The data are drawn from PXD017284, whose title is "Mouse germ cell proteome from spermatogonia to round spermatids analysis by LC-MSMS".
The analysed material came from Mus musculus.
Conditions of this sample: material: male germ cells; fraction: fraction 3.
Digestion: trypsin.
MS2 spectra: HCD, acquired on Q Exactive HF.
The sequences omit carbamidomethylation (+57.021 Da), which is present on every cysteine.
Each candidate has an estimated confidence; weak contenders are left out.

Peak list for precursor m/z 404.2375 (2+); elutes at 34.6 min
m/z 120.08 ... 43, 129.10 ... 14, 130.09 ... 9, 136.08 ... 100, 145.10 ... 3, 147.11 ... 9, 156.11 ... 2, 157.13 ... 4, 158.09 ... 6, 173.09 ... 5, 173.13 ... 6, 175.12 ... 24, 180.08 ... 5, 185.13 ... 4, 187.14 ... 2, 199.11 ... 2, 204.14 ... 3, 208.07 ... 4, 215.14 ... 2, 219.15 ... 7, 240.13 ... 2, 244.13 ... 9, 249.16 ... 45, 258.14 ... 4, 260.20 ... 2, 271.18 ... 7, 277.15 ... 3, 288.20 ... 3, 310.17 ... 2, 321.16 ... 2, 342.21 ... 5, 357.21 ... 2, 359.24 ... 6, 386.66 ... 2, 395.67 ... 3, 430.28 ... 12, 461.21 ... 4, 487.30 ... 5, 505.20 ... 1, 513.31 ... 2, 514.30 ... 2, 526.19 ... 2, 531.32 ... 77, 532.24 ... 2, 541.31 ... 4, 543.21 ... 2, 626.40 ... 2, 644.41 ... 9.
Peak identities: {"y1 +R": 175.12, "y2 +L": 288.20, "y3 +A": 359.24, "y4 +A": 430.28, "y5 +T": 531.32, "y6 +I": 644.41, "b2 +YI": 277.15, "y1-NH3": 158.09, "y2-NH3": 271.18, "y3-NH3": 342.21, "y5-H2O": 513.31, "y5-NH3": 514.30, "y6-H2O": 626.40, "a2": 249.16, "int. TA-CO": 145.10, "int. AL-CO": 157.13, "int. TA": 173.09, "int. AL": 185.13, "int. IT-CO": 187.14, "int. IT": 215.14, "int. TAA": 244.13, "int. ITAA": 357.21, "immonium Y": 136.08}
Top candidate: YITAALR (confidence 99%)
Mods: none
Molecular formula: C37H62N10O10
Precursor mass error: -5.7 ppm
Explained intensity: 71%
Bond coverage: 6 of 6
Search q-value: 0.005
Protein match: Ubiquitin carboxyl-terminal hydrolase 14 (Usp14, Q9JMA1)
Protein positions: 151-157
Species: Mus musculus
Observed mass: 806.460 Da